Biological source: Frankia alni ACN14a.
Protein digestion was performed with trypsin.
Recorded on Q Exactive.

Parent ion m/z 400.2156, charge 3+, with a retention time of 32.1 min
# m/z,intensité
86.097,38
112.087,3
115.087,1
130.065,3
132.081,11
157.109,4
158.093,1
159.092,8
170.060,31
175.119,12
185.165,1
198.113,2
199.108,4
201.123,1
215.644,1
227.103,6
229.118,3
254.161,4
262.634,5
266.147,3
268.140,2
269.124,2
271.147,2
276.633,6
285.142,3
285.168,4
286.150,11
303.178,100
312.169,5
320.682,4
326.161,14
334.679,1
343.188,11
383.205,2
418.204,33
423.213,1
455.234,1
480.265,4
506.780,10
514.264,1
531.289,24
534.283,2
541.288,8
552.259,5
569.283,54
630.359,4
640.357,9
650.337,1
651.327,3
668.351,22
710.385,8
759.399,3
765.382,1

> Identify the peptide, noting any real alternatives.
WRPEVLDQR (99%)

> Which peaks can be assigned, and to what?
imm L/I 86.097 | imm R-NH3 112.087 | y1-H2O 157.109 | y1-NH3 158.093 | imm W 159.092 | y1 175.119 | PE-CO internal 199.108 | EV-CO internal 201.123 | PE internal 227.103 | EV internal 229.118 | RP internal 254.161 | y4++ 266.147 | b4-NH3++ 276.633 | b4++ 285.142 | y2-H2O 285.168 | y2-NH3 286.150 | y2 303.178 | b2-NH3 326.161 | b5++ 334.679 | b2 343.188 | RPE internal 383.205 | y3 418.204 | b3-NH3 423.213 | y8++ 506.780 | y4-NH3 514.264 | y4 531.289 | a4 541.288 | b4-NH3 552.259 | b4 569.283 | y5 630.359 | a5 640.357 | b5-H2O 650.337 | b5-NH3 651.327 | b5 668.351 | y6 759.399

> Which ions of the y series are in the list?
y1, y2, y3, y4, y5, y6 and y8.

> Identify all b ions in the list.
b2, b4 and b5.